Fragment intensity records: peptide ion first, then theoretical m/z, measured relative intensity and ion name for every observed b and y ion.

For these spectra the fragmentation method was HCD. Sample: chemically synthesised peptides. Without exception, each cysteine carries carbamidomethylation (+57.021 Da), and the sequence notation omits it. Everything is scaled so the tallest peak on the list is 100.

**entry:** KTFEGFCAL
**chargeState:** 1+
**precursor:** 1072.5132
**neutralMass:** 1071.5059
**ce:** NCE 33
M/Z,INTENSITY,Ion
230.150,23,b2
363.170,68,y3
377.218,25,b3
506.261,65,b4
510.238,14,y4
563.282,45,b5
696.302,11,y6
710.351,100,b6
843.371,9,y7
870.381,53,b7
941.419,58,b8

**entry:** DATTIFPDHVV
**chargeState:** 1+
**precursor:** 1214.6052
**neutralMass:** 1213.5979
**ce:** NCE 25
M/Z,INTENSITY,Ion
354.214,12,y3
502.251,6,b5
566.293,100,y5
713.362,47,y6
826.446,10,y7
998.458,38,b9
1097.526,62,b10
1099.578,8,y10

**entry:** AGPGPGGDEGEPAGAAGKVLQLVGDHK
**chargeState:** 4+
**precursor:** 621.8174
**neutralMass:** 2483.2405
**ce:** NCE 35
M/Z,INTENSITY,Ion
129.066,14,b2
147.113,50,y1
200.103,17,y3²⁺
226.119,43,b3
283.140,24,b4
284.172,68,y2
437.214,18,b6
456.220,35,y4
494.236,6,b7
520.967,68,y16³⁺
555.289,31,y5
597.354,19,y11²⁺
609.263,9,b8
632.872,27,y12²⁺
664.345,11,y20³⁺
668.373,43,y6
668.391,43,y13²⁺
696.902,100,y14²⁺
732.420,56,y15²⁺
738.305,7,b9
780.946,70,y16²⁺
795.327,13,b10
909.515,29,y8
924.369,59,b11
1008.584,22,y9

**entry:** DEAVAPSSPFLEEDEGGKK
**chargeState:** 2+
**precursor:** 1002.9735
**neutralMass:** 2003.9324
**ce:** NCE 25
M/Z,INTENSITY,Ion
147.113,8,y1
245.077,14,b2
316.114,75,b3
415.182,62,b4
486.219,49,b5
518.293,11,y5
633.320,11,y6
760.367,100,y14²⁺
762.363,8,y7
795.886,95,y15²⁺
845.420,19,y16²⁺
880.939,16,y17²⁺
1248.611,25,y11
1519.728,26,y14

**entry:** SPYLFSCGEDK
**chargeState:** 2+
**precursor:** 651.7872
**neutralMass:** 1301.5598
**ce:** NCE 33
M/Z,INTENSITY,Ion
147.113,6,y1
185.092,41,b2
262.140,15,y2
348.155,58,b3
391.182,2,y3
421.671,1,y7²⁺
448.204,14,y4
461.239,15,b4
478.213,1,y8²⁺
559.745,1,y9²⁺
608.234,22,y5
695.266,53,y6
842.335,100,y7
955.419,58,y8
1118.482,37,y9
1156.462,1,b10
1215.535,1,y10

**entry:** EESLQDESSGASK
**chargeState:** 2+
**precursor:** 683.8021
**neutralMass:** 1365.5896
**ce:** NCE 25
M/Z,INTENSITY,Ion
147.113,12,y1
234.145,21,y2
259.092,27,b2
346.124,13,b3
449.235,13,y5
454.701,20,y9²⁺
459.209,9,b4
511.243,11,y10²⁺
536.267,30,y6
554.759,13,y11²⁺
665.310,40,y7
780.337,100,y8
908.396,76,y9
1021.480,12,y10
1108.512,37,y11

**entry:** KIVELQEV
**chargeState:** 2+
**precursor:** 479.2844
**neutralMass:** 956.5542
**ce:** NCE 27
M/Z,INTENSITY,Ion
118.086,100,y1
235.652,1,b4²⁺
242.186,10,b2
247.129,35,y2
292.194,7,b5²⁺
341.255,51,b3
356.224,21,b6²⁺
375.187,15,y3
420.745,11,b7²⁺
470.297,41,b4
488.271,6,y4
583.381,85,b5
617.314,4,y5
711.440,99,b6
716.383,2,y6
829.467,1,y7
840.483,85,b7

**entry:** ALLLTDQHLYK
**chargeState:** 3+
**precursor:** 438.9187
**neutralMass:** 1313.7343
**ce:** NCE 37
M/Z,INTENSITY,Ion
147.113,57,y1
185.128,100,b2
280.663,1,y4²⁺
298.213,12,b3
310.176,62,y2
344.692,3,y5²⁺
402.206,9,y6²⁺
423.260,32,y3
452.730,23,y7²⁺
509.272,8,y8²⁺
560.319,38,y4
688.378,28,y5
803.405,38,y6
904.452,66,y7
1017.536,11,y8

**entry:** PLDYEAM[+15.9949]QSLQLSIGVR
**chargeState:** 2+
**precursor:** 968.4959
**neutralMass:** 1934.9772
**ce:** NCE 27
M/Z,INTENSITY,Ion
175.119,33,y1
211.144,14,b2
274.187,4,y2
326.171,63,b3
331.209,90,y3
444.293,31,y4
489.234,31,b4
531.325,100,y5
618.277,59,b5
644.409,60,y6
659.861,3,y12²⁺
689.314,37,b6
772.468,56,y7
836.349,21,b7
863.427,4,y15²⁺
885.552,34,y8
964.408,25,b8
972.584,77,y9
1051.440,12,b9
1100.642,53,y10
1164.524,15,b10
1247.678,45,y11
1292.583,14,b11
1318.715,54,y12
1405.667,23,b12
1447.757,25,y13
1605.783,5,b14
1610.821,12,y14
1725.848,4,y15

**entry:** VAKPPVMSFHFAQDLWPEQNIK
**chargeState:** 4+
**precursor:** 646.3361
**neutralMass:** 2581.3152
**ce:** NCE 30
M/Z,INTENSITY,Ion
147.113,3,y1
171.113,2,b2
299.208,4,b3
364.701,46,y6²⁺
374.240,3,y3
396.261,2,b4
457.740,4,y7²⁺
502.298,7,y4
519.262,1,b14³⁺
547.794,1,b10²⁺
592.382,1,b6
618.984,1,b16³⁺
621.329,3,b11²⁺
631.341,10,y5
635.825,1,y10²⁺
656.847,2,b12²⁺
694.349,1,b18³⁺
720.876,4,b13²⁺
728.394,100,y6
778.390,37,b14²⁺
834.932,27,b15²⁺
914.473,8,y7
927.972,2,b16²⁺
1142.565,3,y19²⁺

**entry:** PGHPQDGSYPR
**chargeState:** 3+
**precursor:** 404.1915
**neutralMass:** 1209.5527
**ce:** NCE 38
M/Z,INTENSITY,Ion
136.589,5,y2²⁺
146.574,2,b3²⁺
155.081,5,b2
175.119,49,y1
259.130,10,b5²⁺
272.172,79,y2
292.140,69,b3
316.643,5,b6²⁺
389.193,6,b4
435.235,28,y3
460.217,3,y8²⁺
517.252,3,b5
522.267,23,y4
579.289,100,y5
694.315,49,y6
822.374,24,y7
919.427,25,y8

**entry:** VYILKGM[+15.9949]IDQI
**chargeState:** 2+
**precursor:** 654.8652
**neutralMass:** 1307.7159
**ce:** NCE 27
M/Z,INTENSITY,Ion
132.102,6,y1
260.160,14,y2
263.139,100,b2
375.187,6,y3
376.223,36,b3
411.233,1,b7²⁺
467.775,1,b8²⁺
488.271,2,y4
489.307,9,b4
523.799,5,y9²⁺
525.289,9,b9²⁺
589.318,6,b10²⁺
605.331,1,y10²⁺
617.402,2,b5
692.328,4,y6
820.423,22,y7
821.459,18,b7
933.507,38,y8
934.543,26,b8
1046.591,50,y9
1049.570,36,b9
1177.629,11,b10
1209.655,8,y10

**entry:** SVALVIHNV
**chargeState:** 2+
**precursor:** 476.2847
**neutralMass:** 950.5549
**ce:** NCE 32
M/Z,INTENSITY,Ion
118.086,62,y1
187.108,100,b2
258.145,54,b3
369.188,93,y3
371.229,8,b4
482.272,35,y4
581.341,33,y5
694.425,22,y6
765.462,54,y7